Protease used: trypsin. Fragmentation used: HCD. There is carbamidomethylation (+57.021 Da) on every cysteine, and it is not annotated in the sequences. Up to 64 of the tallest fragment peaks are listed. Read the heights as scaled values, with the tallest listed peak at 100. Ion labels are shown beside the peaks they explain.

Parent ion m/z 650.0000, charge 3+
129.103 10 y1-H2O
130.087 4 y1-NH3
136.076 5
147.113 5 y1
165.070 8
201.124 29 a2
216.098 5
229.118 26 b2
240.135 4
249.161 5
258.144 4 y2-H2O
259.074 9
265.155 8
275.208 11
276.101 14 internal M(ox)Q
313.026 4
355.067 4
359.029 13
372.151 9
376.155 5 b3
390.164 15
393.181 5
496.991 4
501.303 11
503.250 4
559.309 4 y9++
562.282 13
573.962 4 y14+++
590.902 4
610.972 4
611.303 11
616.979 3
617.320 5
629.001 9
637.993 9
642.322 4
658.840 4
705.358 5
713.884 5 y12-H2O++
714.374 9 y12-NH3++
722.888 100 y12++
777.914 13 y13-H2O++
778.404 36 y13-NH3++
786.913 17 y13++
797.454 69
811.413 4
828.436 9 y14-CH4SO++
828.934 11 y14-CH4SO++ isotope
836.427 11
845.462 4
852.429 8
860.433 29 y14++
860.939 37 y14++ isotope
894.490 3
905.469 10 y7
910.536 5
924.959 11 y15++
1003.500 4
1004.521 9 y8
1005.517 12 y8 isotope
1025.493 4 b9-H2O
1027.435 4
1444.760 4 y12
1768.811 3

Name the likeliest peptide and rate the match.
VEM(ox)QPTELVSKEREEK
Assignment confidence: 90%